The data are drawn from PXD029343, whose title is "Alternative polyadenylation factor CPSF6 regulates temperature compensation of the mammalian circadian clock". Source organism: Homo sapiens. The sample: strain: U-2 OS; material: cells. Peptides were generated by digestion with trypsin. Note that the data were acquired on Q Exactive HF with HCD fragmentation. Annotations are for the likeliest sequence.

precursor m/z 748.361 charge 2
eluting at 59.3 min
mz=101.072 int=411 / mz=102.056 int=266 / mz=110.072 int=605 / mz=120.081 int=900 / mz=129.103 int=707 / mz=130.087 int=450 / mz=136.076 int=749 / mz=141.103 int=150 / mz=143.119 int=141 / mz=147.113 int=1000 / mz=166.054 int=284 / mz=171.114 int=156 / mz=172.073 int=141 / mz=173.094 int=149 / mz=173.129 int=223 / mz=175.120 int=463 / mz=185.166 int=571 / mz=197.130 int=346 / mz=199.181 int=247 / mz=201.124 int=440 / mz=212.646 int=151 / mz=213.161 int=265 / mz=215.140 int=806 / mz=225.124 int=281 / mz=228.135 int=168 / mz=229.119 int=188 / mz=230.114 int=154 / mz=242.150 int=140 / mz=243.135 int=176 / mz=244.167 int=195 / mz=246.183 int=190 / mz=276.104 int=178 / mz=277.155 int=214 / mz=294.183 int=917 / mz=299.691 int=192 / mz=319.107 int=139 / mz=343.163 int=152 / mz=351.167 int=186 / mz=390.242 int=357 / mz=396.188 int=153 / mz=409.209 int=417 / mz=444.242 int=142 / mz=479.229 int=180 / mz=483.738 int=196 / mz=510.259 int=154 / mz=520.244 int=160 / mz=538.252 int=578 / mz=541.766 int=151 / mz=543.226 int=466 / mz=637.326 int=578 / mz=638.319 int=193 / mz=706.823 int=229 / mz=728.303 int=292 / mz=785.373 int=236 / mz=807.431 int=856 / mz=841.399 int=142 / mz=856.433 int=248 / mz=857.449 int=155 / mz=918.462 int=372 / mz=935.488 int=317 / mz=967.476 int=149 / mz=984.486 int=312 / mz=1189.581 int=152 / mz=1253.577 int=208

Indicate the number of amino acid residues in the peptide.
It contains 13 residues.

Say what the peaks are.
147.113 [y_1 +K], 294.183 [y_2 +F], 409.209 [y_3 +D], 538.252 [y_4 +E], 637.326 [y_5 +V], 807.431 [y_7 +GL], 935.488 [y_8 +Q], 541.766 [y_9^2 +M(+15.99)], 1253.577 [y_11 +GN], 243.135 [b_2 +EL], 129.103 [y_1-18], 130.087 [y_1-17], 277.155 [y_2-17], 520.244 [y_4-18], 918.462 [y_8-17], 225.124 [b_2-18], 396.188 [b_4-18], 543.226 [b_5-18], 728.303 [b_7-18], 841.399 [b_8-18], 102.056 [a_1], 215.140 [a_2], 143.119 [LG-28 internal], 171.114 [LG internal], 172.073 [GN internal], 185.166 [LV-28 internal], 201.124 [VE-28 internal], 213.161 [LV internal], 229.119 [VE internal], 276.104 [M(+15.99)Q internal], 319.107 [GNM(+15.99) internal], 101.072 [Q immonium], 120.081 [F immonium]

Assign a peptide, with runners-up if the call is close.
ELGNM(+15.99)QGLVEDFK (firm, 99%)

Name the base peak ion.
At m/z 147.113 the ion is y_1, which denotes the last residue (K), charge 1+.

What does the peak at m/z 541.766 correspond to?
That's y_9^2 at m/z 541.766, in other words the last 9 residues (MQGLVEDFK), charge 2+.